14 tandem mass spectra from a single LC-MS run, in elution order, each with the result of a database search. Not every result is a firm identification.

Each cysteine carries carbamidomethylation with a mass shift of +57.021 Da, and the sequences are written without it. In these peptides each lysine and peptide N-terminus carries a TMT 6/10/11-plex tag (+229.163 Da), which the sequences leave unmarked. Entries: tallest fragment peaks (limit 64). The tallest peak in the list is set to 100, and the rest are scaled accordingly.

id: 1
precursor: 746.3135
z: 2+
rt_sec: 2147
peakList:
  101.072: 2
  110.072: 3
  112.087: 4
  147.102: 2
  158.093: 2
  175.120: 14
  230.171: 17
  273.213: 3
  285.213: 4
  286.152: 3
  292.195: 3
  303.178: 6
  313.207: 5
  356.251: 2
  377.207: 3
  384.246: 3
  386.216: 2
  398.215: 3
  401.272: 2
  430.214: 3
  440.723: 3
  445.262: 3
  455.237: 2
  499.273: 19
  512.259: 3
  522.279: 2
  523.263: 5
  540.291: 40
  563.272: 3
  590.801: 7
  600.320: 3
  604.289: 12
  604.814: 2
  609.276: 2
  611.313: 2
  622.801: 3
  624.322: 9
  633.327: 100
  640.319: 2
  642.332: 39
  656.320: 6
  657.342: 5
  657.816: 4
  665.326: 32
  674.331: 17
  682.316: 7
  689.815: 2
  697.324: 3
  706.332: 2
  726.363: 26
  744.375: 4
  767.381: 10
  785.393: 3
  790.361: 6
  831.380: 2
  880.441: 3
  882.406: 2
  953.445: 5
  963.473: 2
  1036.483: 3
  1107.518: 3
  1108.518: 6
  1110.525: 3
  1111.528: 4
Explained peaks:
y1 +R	175.120
y2 +Q	303.178
y5 +PGM[Oxidation]	604.289
b1 +M[Oxidation]	377.207
b3 +AD	563.272
y1-NH3	158.093
y2-NH3	286.152
y3-CH4SO	386.216
y5-CH4SO	540.291
y8-H3PO4	831.380
b2-CH4SO	384.246
b3-CH4SO	499.273
b4-CH4SO	600.320
b5-CH4SO	657.342
b6-H3PO4	790.361
prec-H3PO4^2+	697.324
immonium Q	101.072
immonium R-NH3	112.087
cleaved tag	230.171
Match: M[Oxidation]ADTGS[Phospho]PGM[Oxidation]QR
Estimated probability: 60%
Next best: M[Oxidation]ADT[Phospho]GSPGM[Oxidation]QR (confidence 30%)
The doubt is over which residue is modified.

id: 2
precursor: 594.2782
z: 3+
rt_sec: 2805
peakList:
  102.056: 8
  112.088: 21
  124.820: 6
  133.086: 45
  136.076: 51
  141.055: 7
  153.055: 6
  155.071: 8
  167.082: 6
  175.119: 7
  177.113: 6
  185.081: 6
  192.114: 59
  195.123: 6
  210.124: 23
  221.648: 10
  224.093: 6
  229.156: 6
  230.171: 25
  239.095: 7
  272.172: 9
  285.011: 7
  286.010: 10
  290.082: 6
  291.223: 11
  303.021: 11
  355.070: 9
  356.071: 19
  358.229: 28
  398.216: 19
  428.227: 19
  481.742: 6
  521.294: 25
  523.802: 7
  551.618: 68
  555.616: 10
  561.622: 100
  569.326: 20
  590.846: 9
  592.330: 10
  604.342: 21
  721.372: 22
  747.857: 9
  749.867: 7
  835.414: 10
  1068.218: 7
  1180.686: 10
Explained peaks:
y1 +R	175.119
b1 +Q	358.229
b2 +Y	521.294
b3 +A	592.330
b4 +E	721.372
b5 +N	835.414
y4-H3PO4	428.227
y8-H3PO4^2+	481.742
prec-H3PO4^3+	561.622
immonium E	102.056
immonium R-NH3	112.088
immonium Y	136.076
cleaved tag	230.171
Match: QYAENYTRPS[Phospho]SR
Estimated probability: 50%
Next best: QYAENYTRPSS[Phospho]R (confidence 40%)
The doubt is over which residue is modified.

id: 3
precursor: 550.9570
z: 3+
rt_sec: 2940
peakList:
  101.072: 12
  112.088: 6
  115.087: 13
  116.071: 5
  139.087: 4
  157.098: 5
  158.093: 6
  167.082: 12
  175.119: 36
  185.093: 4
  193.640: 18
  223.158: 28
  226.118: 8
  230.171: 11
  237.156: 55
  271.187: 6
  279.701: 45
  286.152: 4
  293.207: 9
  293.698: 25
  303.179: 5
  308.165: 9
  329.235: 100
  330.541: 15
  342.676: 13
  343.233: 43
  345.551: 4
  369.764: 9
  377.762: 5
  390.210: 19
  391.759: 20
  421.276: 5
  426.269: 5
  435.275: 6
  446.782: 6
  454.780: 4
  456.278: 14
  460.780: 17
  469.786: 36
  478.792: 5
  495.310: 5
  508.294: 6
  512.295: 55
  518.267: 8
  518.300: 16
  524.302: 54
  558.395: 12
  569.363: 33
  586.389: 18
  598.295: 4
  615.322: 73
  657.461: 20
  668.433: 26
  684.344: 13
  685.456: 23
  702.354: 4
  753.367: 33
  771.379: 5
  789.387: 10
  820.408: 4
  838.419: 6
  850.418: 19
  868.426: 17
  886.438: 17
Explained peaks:
y1 +R	175.119
y2 +Q	303.179
y3 +S	390.210
y4 +Q	518.267
y5 +P	615.322
y5^2+	308.165
b1^2+ +R	193.640
b2^2+ +S	237.156
b3 +I	586.389
b3^2+	293.698
b4 +V	685.456
b4^2+	343.233
b5^2+ +P	391.759
b6^2+ +S	435.275
y1-NH3	158.093
y2-NH3	286.152
y5-NH3	598.295
y6-H3PO4	684.344
y6-H3PO4^2+	342.676
y7-H3PO4	771.379
y8-H3PO4	868.426
b2-NH3	456.278
b3-NH3	569.363
b4-NH3	668.433
b6-H2O^2+	426.269
b7-H3PO4^2+	469.786
a3	558.395
a4	657.461
prec-H3PO4^3+	518.300
internal-PS-CO	157.098
internal-PS-H2O	167.082
internal-PS	185.093
internal-PQ	226.118
immonium Q	101.072
immonium R-NH3	112.088
cleaved tag	230.171
Match: RSIVPSS[Phospho]PQSQR
Estimated probability: 90%
Next best: RSIVPS[Phospho]SPQSQR (confidence 10%)
The doubt is over which residue is modified.

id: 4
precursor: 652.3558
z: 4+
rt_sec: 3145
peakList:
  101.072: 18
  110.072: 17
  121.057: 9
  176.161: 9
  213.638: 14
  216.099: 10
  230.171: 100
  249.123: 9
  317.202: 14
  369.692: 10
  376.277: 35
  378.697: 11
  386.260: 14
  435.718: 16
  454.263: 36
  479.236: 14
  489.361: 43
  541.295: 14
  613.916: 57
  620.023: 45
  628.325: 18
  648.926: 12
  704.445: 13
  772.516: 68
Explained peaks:
y1 +K	376.277
y2 +I	489.361
y5 +PSV	772.516
y7^2+ +PK	613.916
b1 +S	317.202
b2 +H	454.263
b3 +S	541.295
b4 +S	628.325
b5^2+ +Q	378.697
b6^2+ +N	435.718
b7^2+ +S	479.236
b5-H2O^2+	369.692
internal-SQ	216.099
immonium Q	101.072
immonium H	110.072
cleaved tag	230.171
Match: SHSSQNSQQS[Phospho]PKPSVIK
Estimated probability: 95%

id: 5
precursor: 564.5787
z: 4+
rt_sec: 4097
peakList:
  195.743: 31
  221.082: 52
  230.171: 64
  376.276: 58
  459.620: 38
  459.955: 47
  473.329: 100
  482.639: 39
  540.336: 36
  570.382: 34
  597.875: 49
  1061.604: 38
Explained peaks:
y1 +K	376.276
y2 +P	473.329
y3 +P	570.382
b7^2+	597.875
cleaved tag	230.171
Match: GRPPAEKLS[Phospho]PNPPK
Estimated probability: 90%

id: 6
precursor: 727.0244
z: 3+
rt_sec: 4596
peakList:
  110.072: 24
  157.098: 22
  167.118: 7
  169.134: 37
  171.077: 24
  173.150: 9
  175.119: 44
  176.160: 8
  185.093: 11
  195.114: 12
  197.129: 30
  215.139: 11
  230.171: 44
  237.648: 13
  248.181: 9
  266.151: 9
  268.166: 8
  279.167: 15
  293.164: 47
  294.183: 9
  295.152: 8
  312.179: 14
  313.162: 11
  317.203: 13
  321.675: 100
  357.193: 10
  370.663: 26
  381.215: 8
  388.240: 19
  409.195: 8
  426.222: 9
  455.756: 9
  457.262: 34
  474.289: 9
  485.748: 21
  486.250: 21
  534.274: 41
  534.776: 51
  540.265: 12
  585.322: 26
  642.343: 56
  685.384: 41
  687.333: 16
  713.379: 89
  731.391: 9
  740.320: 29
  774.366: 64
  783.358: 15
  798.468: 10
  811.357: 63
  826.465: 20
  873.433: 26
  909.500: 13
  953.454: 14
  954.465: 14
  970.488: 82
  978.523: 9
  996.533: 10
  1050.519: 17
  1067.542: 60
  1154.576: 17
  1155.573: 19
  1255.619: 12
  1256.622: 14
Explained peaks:
y1 +R	175.119
y2 +H	312.179
y3 +N	426.222
y4 +N	540.265
y5 +F	687.333
y6 +S	774.366
y7 +V	873.433
y8 +P	970.488
y8^2+	485.748
y9 +P	1067.542
y9^2+	534.274
y10 +S	1154.576
y11 +T	1255.619
b1 +S	317.203
b2 +A	388.240
b5 +S[Phospho]QG	740.320
b6 +A	811.357
y2-NH3	295.152
y3-NH3	409.195
y8-NH3	953.454
y9-NH3	1050.519
b3-H3PO4	457.262
b4-H3PO4	585.322
b5-H3PO4	642.343
b6-H3PO4	713.379
b7-H3PO4	826.465
a6	783.358
internal-SP-CO	157.098
internal-PP-CO	167.118
internal-PV-CO	169.134
internal-SP	185.093
internal-PP	195.114
internal-PV	197.129
internal-LT	215.139
internal-PPV	294.183
internal-SPPV	381.215
immonium H	110.072
cleaved tag	230.171
y8^2+ M+1	486.250
y9^2+ M+1	534.776
y8-NH3 M+1	954.465
y10 M+1	1155.573
y11 M+1	1256.622
Match: SAS[Phospho]QGALTSPPVSFNNHR
Estimated probability: 99%

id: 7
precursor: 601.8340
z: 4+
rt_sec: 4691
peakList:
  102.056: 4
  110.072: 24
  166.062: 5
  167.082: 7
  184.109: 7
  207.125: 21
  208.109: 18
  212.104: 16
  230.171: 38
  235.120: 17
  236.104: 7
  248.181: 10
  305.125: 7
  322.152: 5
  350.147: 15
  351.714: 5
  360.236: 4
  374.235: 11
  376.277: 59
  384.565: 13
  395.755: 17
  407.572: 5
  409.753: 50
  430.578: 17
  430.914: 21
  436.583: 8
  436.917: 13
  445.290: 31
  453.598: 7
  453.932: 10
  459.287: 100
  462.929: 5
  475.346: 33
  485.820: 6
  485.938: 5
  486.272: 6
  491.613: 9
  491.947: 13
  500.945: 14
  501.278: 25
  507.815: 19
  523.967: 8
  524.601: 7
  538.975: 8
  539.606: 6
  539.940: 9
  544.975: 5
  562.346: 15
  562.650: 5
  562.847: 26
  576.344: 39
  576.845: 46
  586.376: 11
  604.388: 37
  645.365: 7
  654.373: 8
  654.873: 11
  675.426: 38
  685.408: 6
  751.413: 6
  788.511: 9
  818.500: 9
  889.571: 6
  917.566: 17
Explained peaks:
y1 +K	376.277
y2 +V	475.346
y3 +E	604.388
y4 +A	675.426
y5 +L	788.511
b2^2+ +KC	374.235
b3 +A	818.500
b3^2+	409.753
b4 +V	917.566
b4^2+	459.287
b5^2+ +P	507.815
b6^2+ +H	576.344
b6^3+	384.565
b10^3+	539.606
y3-H2O	586.376
b8-H3PO4^2+	654.373
a4	889.571
internal-PN-CO	184.109
internal-PH-CO	207.125
internal-PN	212.104
internal-PH	235.120
internal-PHS	322.152
immonium E	102.056
immonium H	110.072
cleaved tag	230.171
b10^3+ M+1	539.940
b6^2+ M+1	576.845
b8-H3PO4^2+ M+1	654.873
Match: KCAVPHSS[Phospho]PNLAEVK
Estimated probability: 80%
Next best: KCAVPHS[Phospho]SPNLAEVK (confidence 20%)
The doubt is over which residue is modified.

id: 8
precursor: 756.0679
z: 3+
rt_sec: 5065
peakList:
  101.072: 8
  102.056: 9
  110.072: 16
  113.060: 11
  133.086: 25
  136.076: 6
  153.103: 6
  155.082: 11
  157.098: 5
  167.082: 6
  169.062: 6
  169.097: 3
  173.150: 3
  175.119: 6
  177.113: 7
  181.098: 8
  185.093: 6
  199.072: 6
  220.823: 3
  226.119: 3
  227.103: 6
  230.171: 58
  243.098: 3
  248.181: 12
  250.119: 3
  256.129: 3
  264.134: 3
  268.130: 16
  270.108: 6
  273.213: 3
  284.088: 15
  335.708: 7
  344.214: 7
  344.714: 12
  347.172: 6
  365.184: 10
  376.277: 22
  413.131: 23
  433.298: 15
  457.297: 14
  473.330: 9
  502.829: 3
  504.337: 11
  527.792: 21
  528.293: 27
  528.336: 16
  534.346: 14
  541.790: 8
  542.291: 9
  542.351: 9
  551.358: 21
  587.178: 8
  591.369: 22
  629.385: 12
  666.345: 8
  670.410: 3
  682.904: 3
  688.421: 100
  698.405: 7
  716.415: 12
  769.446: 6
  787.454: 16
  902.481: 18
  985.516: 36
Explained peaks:
y1 +K	376.277
y2 +G	433.298
y3 +T	534.346
y4 +G	591.369
y5 +P	688.421
y5^2+	344.714
b1 +N	344.214
b2 +L	457.297
b3 +A	528.336
b4 +T	629.385
b5 +S	716.415
b6 +A	787.454
b7 +D	902.481
y5-H2O	670.410
y5-H2O^2+	335.708
b5-H2O	698.405
b6-H2O	769.446
b8-H3PO4	985.516
internal-PG	155.082
internal-PS-CO	157.098
internal-PS-H2O	167.082
internal-PS	185.093
internal-PGT	256.129
cleaved tag	230.171
Match: NLATSADT[Phospho]PPSTIPGTGK
Estimated probability: 95%

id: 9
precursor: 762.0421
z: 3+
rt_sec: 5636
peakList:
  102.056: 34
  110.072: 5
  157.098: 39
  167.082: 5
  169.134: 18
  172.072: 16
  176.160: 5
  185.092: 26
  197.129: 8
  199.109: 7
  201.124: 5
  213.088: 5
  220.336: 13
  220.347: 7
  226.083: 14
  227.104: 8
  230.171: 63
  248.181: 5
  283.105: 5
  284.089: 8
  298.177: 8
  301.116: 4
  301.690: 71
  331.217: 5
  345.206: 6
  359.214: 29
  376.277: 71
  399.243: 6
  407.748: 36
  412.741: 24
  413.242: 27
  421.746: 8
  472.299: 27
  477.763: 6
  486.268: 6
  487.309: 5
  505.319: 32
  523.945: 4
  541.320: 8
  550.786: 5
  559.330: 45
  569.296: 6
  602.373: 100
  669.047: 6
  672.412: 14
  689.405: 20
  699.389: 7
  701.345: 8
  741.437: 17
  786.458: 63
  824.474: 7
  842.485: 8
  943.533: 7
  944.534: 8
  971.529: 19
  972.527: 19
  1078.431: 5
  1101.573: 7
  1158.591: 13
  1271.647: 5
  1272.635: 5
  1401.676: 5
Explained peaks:
y1 +K	376.277
y2 +E	505.319
y3 +P	602.373
y3^2+	301.690
y4 +S	689.405
y4^2+	345.206
y5 +P	786.458
b1 +E	359.214
b2 +L	472.299
b3 +S	559.330
b4 +L	672.412
y2-H2O	487.309
b3-H2O	541.320
b5-H3PO4	741.437
b6-H3PO4	842.485
b7-H3PO4	971.529
b10-H3PO4	1271.647
a1	331.217
internal-PS-CO	157.098
internal-PS-H2O	167.082
internal-GN	172.072
internal-PS	185.092
internal-EP-CO	199.109
internal-LS	201.124
internal-EP	227.104
internal-EGN-H2O	283.105
internal-EGN	301.116
immonium E	102.056
cleaved tag	230.171
b7-H3PO4 M+1	972.527
Match: ELSLS[Phospho]TEEGNEPSPEK
Estimated probability: 80%
Next best: ELSLST[Phospho]EEGNEPSPEK (confidence 15%)
The doubt is over which residue is modified.

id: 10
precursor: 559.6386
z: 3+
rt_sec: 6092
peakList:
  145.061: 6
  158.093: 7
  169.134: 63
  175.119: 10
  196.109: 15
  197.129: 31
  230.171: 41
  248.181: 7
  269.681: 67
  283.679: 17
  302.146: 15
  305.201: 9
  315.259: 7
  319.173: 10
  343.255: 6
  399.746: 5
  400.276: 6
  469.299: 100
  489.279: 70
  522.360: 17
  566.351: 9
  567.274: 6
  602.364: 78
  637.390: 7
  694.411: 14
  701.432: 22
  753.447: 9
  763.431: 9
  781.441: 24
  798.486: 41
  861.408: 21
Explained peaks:
y1 +R	175.119
y3 +SG	319.173
y5 +GI	489.279
y6 +L	602.364
y7 +V	701.432
y8 +P	798.486
y8^2+	399.746
b1 +L	343.255
b2 +G	400.276
b3 +S[Phospho]	567.274
y1-NH3	158.093
y3-NH3	302.146
b3-H3PO4	469.299
b4-H3PO4	566.351
b5-H3PO4	637.390
b6-H3PO4	694.411
b7-H3PO4	781.441
b7-H2O	861.408
a1	315.259
internal-GS	145.061
internal-PV-CO	169.134
internal-PV	197.129
cleaved tag	230.171
Match: LGS[Phospho]PAGSPVLGISGR
Estimated probability: 99%

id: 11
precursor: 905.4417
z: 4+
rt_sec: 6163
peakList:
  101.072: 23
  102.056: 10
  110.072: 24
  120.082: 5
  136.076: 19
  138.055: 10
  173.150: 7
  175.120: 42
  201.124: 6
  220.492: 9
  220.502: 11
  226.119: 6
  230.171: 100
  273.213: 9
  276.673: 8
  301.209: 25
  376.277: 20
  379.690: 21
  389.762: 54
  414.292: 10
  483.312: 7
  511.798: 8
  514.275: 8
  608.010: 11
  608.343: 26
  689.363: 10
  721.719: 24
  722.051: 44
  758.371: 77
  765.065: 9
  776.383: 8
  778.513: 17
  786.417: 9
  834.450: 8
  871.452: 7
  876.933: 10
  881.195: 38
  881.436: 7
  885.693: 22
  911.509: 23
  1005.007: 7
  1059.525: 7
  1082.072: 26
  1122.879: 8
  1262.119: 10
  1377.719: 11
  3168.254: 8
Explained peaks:
y1 +R	175.120
y4 +VFK	778.513
y4^2+	389.762
y6^2+ +ED	511.798
y9 +PEE	1377.719
y9^2+	689.363
y11^2+ +SK	911.509
y11^3+	608.010
y14^2+ +PED	1082.072
y14^3+	721.719
b1 +A	301.209
b2 +I	414.292
b3-H3PO4	483.312
b5-H3PO4	758.371
b6-H3PO4	871.452
a1	273.213
internal-PEDSK	786.417
immonium Q	101.072
immonium E	102.056
immonium F	120.082
cleaved tag	230.171
y14^3+ M+1	722.051
Match: AIS[Phospho]CDLQDDEPEDSKPEEEDVFKR
Estimated probability: 90%

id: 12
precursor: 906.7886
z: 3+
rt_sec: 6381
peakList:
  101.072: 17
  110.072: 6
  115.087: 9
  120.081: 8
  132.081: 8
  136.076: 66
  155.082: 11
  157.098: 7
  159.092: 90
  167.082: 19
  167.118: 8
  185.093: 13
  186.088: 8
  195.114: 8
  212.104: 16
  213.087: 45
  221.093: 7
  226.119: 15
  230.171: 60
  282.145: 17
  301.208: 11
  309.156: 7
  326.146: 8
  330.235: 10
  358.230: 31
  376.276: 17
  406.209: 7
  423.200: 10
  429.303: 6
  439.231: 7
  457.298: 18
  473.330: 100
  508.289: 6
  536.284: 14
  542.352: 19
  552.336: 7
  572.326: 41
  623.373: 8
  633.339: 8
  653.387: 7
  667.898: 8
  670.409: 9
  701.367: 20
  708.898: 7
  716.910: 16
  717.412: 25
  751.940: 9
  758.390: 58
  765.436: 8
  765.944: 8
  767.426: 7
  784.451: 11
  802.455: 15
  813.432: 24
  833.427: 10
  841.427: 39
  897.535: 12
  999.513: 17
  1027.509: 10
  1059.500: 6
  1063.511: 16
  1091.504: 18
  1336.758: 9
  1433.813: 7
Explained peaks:
y1 +K	376.276
y2 +P	473.330
b1 +Q	358.230
b2 +V	457.298
b3 +D	572.326
b4 +E	701.367
b5 +G	758.390
b7 +M[Oxidation]W	1091.504
y3-H3PO4	542.352
y4-H3PO4	670.409
y5-H3PO4	784.451
y6-H3PO4	897.535
y11-H3PO4^2+	716.910
y12-H3PO4^2+	765.436
b6-CH4SO	841.427
b7-CH4SO	1027.509
a1	330.235
a2	429.303
a7	1063.511
internal-PP-CO	167.118
internal-PP	195.114
internal-PN	212.104
internal-PPN	309.156
internal-PNN	326.146
internal-PPPN	406.209
internal-PPNN	423.200
internal-PNNL	439.231
internal-PPNNL	536.284
internal-PPPNNL	633.339
immonium Q	101.072
immonium W	159.092
cleaved tag	230.171
y11-H3PO4^2+ M+1	717.412
y12-H3PO4^2+ M+1	765.944
Match: QVDEGM[Oxidation]WPPPNNLLNQS[Phospho]PK
Estimated probability: 99%

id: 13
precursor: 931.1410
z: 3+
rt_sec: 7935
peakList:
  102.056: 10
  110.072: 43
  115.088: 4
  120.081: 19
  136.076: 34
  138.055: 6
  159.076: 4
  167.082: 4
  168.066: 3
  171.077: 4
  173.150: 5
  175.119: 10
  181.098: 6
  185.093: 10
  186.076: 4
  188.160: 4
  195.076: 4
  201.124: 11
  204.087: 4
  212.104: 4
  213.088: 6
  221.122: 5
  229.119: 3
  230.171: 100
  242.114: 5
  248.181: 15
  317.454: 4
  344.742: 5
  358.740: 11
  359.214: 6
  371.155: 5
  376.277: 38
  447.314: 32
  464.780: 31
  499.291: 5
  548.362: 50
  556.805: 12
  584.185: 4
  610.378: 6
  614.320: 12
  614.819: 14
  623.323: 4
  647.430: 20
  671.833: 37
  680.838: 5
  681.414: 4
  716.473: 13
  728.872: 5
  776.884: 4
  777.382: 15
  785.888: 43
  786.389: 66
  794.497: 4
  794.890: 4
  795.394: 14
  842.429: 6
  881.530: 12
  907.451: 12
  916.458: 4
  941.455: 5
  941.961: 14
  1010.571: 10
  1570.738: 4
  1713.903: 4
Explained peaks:
y1 +K	376.277
y2 +A	447.314
y3 +T	548.362
y4 +V	647.430
y5 +F	794.497
y6 +S	881.530
y7 +E	1010.571
b1 +E	359.214
b2 +K	716.473
b2^2+	358.740
b4^2+ +PD	464.780
b5-H3PO4^2+	499.291
b6-H3PO4^2+	556.805
b7-H3PO4^2+	614.320
b8-H3PO4^2+	671.833
b10-H3PO4^2+	785.888
b11-H3PO4^2+	842.429
internal-PD-CO	185.093
internal-VT	201.124
internal-PD	213.088
internal-DL	229.119
immonium E	102.056
immonium F	120.081
cleaved tag	230.171
b7-H3PO4^2+ M+1	614.819
b10-H3PO4^2+ M+1	786.389
Match: EKPDS[Phospho]DDDLDIESFVTAK
Estimated probability: 99%

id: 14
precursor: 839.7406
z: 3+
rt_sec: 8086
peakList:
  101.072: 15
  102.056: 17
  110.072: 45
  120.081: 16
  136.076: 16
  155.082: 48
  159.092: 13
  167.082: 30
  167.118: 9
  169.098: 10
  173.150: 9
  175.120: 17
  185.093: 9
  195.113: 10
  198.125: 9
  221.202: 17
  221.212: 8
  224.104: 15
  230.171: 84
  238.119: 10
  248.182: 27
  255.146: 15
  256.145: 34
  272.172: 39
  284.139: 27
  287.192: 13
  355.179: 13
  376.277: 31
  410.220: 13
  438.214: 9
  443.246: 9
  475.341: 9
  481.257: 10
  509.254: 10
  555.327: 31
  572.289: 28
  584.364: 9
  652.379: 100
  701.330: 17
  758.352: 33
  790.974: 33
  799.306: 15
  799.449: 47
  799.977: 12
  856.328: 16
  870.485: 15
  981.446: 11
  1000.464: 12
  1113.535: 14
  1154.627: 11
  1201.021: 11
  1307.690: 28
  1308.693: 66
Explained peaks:
y1 +R	175.120
y2 +P	272.172
y5 +PSV	555.327
y6 +P	652.379
y7 +F	799.449
y8 +A	870.485
y12	1307.690
b1 +G	287.192
b5	799.306
b6 +G	856.328
y2-NH3	255.146
b3-H3PO4	443.246
b4-H3PO4	572.289
b5-H3PO4	701.330
b6-H3PO4	758.352
internal-PWA	355.179
internal-PGPW	438.214
internal-PGPWA	509.254
immonium E	102.056
immonium F	120.081
immonium W	159.092
cleaved tag	230.171
Match: GSS[Phospho]EEGPSGLPGPWAFPPSVPR
Estimated probability: 65%
Next best: GS[Phospho]SEEGPSGLPGPWAFPPSVPR (confidence 35%)
The doubt is over which residue is modified.

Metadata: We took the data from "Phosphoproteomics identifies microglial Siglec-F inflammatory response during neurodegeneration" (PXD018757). The biological source of the sample is Mus musculus. Protease: trypsin. Fragmentation | HCD.